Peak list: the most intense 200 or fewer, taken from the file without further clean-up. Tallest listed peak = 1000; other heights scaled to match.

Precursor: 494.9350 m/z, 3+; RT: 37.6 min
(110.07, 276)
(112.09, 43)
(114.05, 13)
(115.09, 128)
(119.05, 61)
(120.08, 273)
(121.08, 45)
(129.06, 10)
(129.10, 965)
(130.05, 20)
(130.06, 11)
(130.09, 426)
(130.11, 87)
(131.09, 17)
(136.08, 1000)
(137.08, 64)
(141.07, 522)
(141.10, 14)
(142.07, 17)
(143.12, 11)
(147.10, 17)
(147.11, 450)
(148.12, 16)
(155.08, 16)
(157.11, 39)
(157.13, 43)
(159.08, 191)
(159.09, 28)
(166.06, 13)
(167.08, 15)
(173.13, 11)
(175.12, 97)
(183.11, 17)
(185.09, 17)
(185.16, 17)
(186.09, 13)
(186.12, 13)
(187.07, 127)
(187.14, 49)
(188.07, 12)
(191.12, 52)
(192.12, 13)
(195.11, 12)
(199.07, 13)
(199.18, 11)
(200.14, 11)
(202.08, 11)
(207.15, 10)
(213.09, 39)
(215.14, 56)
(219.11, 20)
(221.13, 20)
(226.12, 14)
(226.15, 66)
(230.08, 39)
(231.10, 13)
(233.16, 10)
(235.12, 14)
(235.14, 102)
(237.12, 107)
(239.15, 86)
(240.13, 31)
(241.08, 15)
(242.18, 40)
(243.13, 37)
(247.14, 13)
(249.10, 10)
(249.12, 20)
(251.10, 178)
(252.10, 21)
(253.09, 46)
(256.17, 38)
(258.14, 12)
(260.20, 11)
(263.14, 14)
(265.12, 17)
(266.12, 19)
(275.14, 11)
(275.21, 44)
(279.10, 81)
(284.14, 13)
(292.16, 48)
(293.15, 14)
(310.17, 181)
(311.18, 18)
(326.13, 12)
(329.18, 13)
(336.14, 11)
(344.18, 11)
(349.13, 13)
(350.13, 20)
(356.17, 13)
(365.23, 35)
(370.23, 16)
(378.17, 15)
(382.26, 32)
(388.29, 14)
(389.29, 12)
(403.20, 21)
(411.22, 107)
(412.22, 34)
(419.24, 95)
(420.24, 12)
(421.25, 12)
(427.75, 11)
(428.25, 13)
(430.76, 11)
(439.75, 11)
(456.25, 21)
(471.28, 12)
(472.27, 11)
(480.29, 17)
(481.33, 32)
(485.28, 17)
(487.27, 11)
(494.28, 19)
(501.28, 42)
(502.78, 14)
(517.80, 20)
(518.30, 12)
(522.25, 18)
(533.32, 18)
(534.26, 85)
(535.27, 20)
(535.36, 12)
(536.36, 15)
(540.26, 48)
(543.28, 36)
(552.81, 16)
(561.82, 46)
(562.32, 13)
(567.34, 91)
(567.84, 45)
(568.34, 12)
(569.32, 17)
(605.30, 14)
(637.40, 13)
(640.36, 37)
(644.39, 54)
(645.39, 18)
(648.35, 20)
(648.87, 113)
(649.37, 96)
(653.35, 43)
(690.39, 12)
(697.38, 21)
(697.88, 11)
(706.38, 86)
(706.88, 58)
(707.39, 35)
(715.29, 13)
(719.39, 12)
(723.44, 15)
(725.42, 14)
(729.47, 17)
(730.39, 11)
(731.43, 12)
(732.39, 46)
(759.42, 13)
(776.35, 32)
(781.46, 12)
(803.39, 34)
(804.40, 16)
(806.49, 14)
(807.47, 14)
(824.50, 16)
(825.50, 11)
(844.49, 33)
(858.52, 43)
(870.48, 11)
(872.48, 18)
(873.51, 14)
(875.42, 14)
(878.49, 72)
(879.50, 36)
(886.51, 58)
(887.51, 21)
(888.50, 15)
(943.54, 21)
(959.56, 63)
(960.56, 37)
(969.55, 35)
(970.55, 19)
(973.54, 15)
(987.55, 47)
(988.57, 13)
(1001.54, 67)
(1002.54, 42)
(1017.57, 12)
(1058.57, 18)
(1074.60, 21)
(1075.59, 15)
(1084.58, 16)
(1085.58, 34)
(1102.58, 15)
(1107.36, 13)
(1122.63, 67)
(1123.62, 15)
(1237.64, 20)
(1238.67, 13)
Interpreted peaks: 112.09 -> R-NH3 immonium | 129.10 -> y1-H2O | 130.09 -> y1-NH3 | 131.09 -> y1-NH3 isotope | 136.08 -> Y immonium | 137.08 -> Y immonium isotope | 147.11 -> y1 | 148.12 -> y1 isotope | 159.08 -> a2 | 187.07 -> b2 | 188.07 -> b2 isotope | 292.16 -> y2-H2O | 293.15 -> y2-NH3 | 310.17 -> y2 | 311.18 -> y2 isotope | 344.18 -> internal LET | 350.13 -> b3 | 378.17 -> internal DYV | 382.26 -> internal RPK | 411.22 -> y3 | 412.22 -> y3 isotope | 419.24 -> internal YVR | 439.75 -> y7^2 | 472.27 -> b8^2 | 481.33 -> internal VRPK | 517.80 -> y8^2 | 522.25 -> y4-H2O | 534.26 -> internal DYVR | 535.27 -> internal DYVR isotope | 540.26 -> y4 | 567.34 -> y9^2 | 567.84 -> y9^2 isotope | 568.34 -> y9^2 2nd isotope | 569.32 -> internal PKLET | 605.30 -> b5 | 640.36 -> y10-NH3^2 | 648.87 -> y10^2 | 649.37 -> y10^2 isotope | 653.35 -> y5 | 697.38 -> y11-H2O^2 | 697.88 -> y11-H2O^2 isotope | 706.38 -> y11^2 | 706.88 -> y11^2 isotope | 707.39 -> y11^2 2nd isotope | 732.39 -> internal PKLETY | 878.49 -> y7 | 879.50 -> y7 isotope | 943.54 -> b8 | 1017.57 -> y8-NH3
Peptide: ADYVRPKLETYK, probability 99%
Mods: none
Calculated mass: 1481.7878 Da
Mass error: -3.1 ppm
Explained intensity: 50%
Bond coverage: 10 of 11
From protein: Calcium-activated chloride channel regulator 1 (CLCA1, A8K7I4)
Neutral mass: 1481.783 Da
Residues whose order the peaks leave open: P6-K7

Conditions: Species of origin: Homo sapiens. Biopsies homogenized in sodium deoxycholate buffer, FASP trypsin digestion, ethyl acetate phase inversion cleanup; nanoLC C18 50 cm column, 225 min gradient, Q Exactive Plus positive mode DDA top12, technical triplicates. Sample details: material: colon mucosa biopsy (sigmoid); clinical group: ulcerative colitis (non-inflamed tissue); method: nanoLC C18, Q Exactive Plus, positive DDA, label-free. The proteins had been digested by trypsin. Peptides were fragmented with HCD.